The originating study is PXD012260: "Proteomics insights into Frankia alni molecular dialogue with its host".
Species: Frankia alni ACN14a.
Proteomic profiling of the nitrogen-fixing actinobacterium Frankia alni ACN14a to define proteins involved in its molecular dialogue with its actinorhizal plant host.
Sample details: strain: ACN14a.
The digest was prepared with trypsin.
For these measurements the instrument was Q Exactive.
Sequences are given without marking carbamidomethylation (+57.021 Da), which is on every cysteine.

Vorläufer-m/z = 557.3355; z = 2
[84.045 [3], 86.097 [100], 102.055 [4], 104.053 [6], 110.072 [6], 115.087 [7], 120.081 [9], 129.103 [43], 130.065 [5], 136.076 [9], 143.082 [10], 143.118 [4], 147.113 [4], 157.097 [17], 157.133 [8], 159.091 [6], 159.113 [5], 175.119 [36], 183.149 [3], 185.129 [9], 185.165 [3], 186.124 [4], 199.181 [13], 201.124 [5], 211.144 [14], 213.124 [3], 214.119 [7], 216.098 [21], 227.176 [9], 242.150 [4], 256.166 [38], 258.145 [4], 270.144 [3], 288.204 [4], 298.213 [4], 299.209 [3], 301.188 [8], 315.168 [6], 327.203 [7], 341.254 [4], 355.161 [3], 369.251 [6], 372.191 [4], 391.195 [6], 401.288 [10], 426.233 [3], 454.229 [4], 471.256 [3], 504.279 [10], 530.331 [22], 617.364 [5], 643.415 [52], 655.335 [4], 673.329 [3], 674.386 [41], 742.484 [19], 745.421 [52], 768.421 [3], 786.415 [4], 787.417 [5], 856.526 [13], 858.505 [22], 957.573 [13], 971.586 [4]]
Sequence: AALLAGLLTDR
Confidence: firm, 99%
Not ruled out: none in contention
PTMs: none
Molecular formula: C49H88N14O15
Calculated monoisotopic mass: 1112.6554 Da
Matched intensity: 50%
Cleavages seen: 8 of 10
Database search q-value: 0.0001
From protein: SAM-dependent MTase RsmB/NOP-type domain-containing protein (FRAAL5224, Q0RF90)
Position in protein: 298-308
Residues the ladder does not order: T9-D10
Explained peaks:
  86.10 imm(L/I)
  115.09 a2
  143.08 b2
  157.13 int AL-CO
  175.12 y1
  185.13 int AL
  199.18 int LL-CO
  227.18 int LL
  242.15 int LAG
  256.17 b3
  298.21 int ALL
  341.25 a4
  369.25 b4
  391.20 y3
  504.28 y4
  617.36 y5
  674.39 y6
  745.42 y7
  858.51 y8
  971.59 y9
Apparently also in the isolation window: GVTNVLEILR/2 at m/z 557.34, with b2 157.10, b3 258.15, y2 288.20, b4 372.19, y3 401.29, b5 471.26, y4 530.33, y5 643.42, y6 742.48, y7 856.53, y8 957.57